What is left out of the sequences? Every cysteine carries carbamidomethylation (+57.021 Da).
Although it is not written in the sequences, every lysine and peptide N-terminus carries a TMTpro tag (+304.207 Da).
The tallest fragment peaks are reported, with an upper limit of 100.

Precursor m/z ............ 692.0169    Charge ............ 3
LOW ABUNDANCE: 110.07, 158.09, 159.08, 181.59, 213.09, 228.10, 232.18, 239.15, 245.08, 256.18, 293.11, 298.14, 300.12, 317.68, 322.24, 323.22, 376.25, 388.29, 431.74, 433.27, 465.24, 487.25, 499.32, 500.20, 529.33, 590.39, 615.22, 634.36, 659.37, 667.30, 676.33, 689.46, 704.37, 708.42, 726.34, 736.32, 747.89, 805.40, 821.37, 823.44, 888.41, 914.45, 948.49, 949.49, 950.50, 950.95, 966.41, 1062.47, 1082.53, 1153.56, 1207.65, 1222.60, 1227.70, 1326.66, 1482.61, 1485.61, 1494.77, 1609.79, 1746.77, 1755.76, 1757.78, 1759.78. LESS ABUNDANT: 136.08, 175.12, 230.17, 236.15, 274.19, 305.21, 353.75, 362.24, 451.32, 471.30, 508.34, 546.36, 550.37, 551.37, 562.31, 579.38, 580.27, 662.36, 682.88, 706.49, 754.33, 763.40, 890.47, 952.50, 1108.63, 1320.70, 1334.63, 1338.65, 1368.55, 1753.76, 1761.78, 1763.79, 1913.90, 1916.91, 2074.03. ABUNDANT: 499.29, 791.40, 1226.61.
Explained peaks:
451.32 → y1
706.49 → y3
353.75 → y3++
1108.63 → y7
1320.70 → y9
704.37 → y10++
1494.77 → y11
747.89 → y11++
1609.79 → y12
805.40 → y12++
465.24 → b1
580.27 → b2
667.30 → b3
754.33 → b4
966.41 → b6
1368.55 → b10
590.39 → y2-NH3
689.46 → y3-NH3
736.32 → b4-H2O
726.34 → a4
2074.03 → p
305.21 → whole tag
Plausible peptides: {"CDSSPDSAEDVRK": 0.99}
Molecular formula: C72[13C]14H142N20[15N]4O32S; Calculated monoisotopic mass: 2073.0294 Da; Intensity explained: 22%; Bond coverage: 7 of 12; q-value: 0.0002; Species: Bos taurus; Observed mass: 2073.029 Da

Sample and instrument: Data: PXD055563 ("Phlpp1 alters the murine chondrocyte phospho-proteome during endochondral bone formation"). organism=Mus musculus. Enzyme used for proteolysis: trypsin. Mass spectrometer: Orbitrap Fusion Lumos.